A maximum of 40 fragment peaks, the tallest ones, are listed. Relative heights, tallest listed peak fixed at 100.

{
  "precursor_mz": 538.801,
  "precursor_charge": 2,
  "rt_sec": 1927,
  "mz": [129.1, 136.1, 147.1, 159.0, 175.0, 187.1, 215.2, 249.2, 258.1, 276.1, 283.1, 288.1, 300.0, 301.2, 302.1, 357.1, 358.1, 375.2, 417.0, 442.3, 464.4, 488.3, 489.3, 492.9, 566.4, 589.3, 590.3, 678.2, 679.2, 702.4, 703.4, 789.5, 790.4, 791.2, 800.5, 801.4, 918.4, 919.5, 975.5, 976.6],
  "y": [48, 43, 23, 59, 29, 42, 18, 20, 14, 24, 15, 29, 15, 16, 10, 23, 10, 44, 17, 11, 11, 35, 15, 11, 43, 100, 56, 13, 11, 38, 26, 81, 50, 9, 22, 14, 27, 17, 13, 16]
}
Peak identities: 589.3: y5+, 789.5: y7+, 159.0: b2+, 790.4: y7+ M+1, 375.2: y3+, 702.4: y6+ or b7+, 488.3: y4+, 288.1: b3+, 175.0: y1+, 918.4: y8+, 276.1: y2+, 357.1: b4-H2O+, 919.5: y8+ M+1, 489.3: y4+ M+1, 258.1: y2-H2O+, 975.5: y9+
Leading candidate: TGESITLVTR
Certainty: 99%
PTMs: none; Matched intensity: 54%; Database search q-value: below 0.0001; Order not fixed by the main ion series: S4-I5

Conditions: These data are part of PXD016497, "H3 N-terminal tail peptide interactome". Organism(s): Xenopus laevis. Recorded for this sample: material: egg extract; extract: biotinylated H3.3 N-terminal tail peptide pull-down, streptavidin beads. Proteolytic enzyme: trypsin. Recorded with HCD fragmentation (instrument: Orbitrap Fusion). Low-resolution MS/MS; allow 0.5 m/z on fragment masses.